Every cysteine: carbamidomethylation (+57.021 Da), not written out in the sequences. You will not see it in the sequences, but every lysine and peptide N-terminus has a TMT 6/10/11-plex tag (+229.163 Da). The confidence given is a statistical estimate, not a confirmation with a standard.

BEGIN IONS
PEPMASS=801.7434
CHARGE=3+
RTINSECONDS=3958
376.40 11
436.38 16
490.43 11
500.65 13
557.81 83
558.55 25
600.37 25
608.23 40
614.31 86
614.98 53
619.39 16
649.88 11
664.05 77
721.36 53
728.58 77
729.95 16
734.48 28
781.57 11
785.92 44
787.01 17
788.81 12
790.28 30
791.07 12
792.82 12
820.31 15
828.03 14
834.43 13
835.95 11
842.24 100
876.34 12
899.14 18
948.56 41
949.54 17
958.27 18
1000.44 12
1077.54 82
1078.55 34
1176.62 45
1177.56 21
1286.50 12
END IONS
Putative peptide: IFEDHENLVENLLNW(+31.99)TR 85%
Modifications: dioxidation on W15 | Molecular formula: C104[13C]4H164N27[15N]O34 | Theoretical neutral mass: 2402.2069 Da | Precursor error: +0.6 ppm | Bonds covered: 12 of 16 | From protein: Ras-associated and pleckstrin homology domains-containing protein 1 (RAPH1, Q70E73) | Taxon: Homo sapiens
Peak annotations:
- y_4, 608.23
- y_5, 721.36
- y_6, 834.43
- y_7, 948.56
- y_8, 1077.54
- y_9, 1176.62
- b_2, 490.43
- b_3, 619.39
- b_4, 734.48
- b_5 2+, 436.38
- b_6, 1000.44
- b_6 2+, 500.65
- b_7 2+, 557.81
- b_8 2+, 614.31
- b_9 2+, 664.05
- b_10 2+, 728.58
- b_12 2+, 842.24
- y_7 isotope, 949.54
- y_8 isotope, 1078.55
- y_9 isotope, 1177.56

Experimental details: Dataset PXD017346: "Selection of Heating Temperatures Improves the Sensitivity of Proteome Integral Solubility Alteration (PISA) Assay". The biological material was derived from Homo sapiens. Sample details: material: cell line lysate. Peptides were generated by digestion with trypsin. Instrument used: Orbitrap Fusion. Fragmentation used: CID. Expect fragment mass errors of up to 0.5 m/z.